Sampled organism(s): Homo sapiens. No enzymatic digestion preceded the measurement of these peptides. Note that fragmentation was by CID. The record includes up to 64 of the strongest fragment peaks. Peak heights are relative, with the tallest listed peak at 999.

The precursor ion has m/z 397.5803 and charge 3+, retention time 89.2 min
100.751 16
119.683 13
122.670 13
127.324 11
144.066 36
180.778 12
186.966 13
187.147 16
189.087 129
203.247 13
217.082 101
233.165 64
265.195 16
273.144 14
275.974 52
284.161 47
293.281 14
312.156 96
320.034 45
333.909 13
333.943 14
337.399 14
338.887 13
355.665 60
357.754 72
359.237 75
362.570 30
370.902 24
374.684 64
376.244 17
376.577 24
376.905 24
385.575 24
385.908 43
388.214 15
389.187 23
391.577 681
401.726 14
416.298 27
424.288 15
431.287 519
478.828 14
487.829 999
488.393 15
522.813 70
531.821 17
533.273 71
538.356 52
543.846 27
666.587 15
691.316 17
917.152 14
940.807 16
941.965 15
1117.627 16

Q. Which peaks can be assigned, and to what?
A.
ion	m/z
a2	189.09
b2	217.08
y4²⁺	265.20
b3-H2O	312.16
y6²⁺	357.75
y9³⁺	359.24
parent-H2O³⁺	391.58
y3	416.30
y7²⁺	431.29
y8²⁺	487.83
b9²⁺	522.81
y9²⁺	538.36

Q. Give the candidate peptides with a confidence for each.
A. DTIFGKIIRK (99%)